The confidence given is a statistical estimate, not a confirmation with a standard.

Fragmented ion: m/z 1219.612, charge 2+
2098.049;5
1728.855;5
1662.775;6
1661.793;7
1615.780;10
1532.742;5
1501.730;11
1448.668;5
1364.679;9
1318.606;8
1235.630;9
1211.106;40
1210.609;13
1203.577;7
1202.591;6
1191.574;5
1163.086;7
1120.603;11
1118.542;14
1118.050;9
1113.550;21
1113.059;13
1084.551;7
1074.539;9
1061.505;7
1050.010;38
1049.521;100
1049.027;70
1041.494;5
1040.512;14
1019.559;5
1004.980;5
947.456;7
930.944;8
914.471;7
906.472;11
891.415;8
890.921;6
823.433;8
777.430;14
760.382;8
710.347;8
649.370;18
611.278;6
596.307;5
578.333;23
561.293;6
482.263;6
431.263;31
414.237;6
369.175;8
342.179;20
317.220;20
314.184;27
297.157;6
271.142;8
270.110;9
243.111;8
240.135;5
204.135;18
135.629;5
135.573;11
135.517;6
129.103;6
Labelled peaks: y2 +GK (204.135) | y3 +I (317.220) | y4 +N (431.263) | y5 +F (578.333) | y6 +A (649.370) | y7 +Q (777.430) | y8 +E (906.472) | y9 +L (1019.559) | y10 +T (1120.603) | y11 +D (1235.630) | y12 +E (1364.679) | y13 +H (1501.730) | y14 +N (1615.780) | y15 +L (1728.855) | y16++ +V (914.471) | y19++ +PGD (1049.027) | y20++ +A (1084.551) | y21++ +G (1113.059) | b4 (271.142) | b5 +A (342.179) | b8 +PGD (611.278) | b9 +V (710.347) | b10 +L (823.433) | b12 +NH (1074.539) | b13 +E (1203.577) | b14 +D (1318.606) | b16 +TL (1532.742) | b17 +E (1661.793) | b19++ +QA (930.944) | b21++ +FN (1061.505) | b22++ +I (1118.050) | y1-H2O (129.103) | y4-NH3 (414.237) | y19-NH3++ (1040.512) | a5 (314.184) | precursor-H2O++ (1210.609) | precursor-NH3++ (1211.106) | int(PGD) (270.110) | int(PGDVL) (482.263) | int(PGDVLN) (596.307) | y19++ isotope (1049.521) | b22++ isotope (1118.542)
Candidate: GGVGAPGDVLNHEDTLEQAFNIGK (confidence 99%)
PTMs: none
Chemical formula: C105H164N30O37
Bonds covered: 18 of 23
Taxon: Methanococcus maripaludis

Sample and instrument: The study's record names Nitratidesulfovibrio vulgaris str. Hildenborough and Methanococcus maripaludis S2. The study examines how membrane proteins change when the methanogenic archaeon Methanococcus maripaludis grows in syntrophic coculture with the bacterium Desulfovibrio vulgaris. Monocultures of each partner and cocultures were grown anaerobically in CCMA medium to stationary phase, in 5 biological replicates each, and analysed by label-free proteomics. Experimental condition: material: whole cells; medium: CCMA medium, anaerobic, 37 °C; time: stationary phase. The proteins were cleaved with trypsin. The mass spectrometer used was Orbitrap Exploris 480, with HCD as the fragmentation method.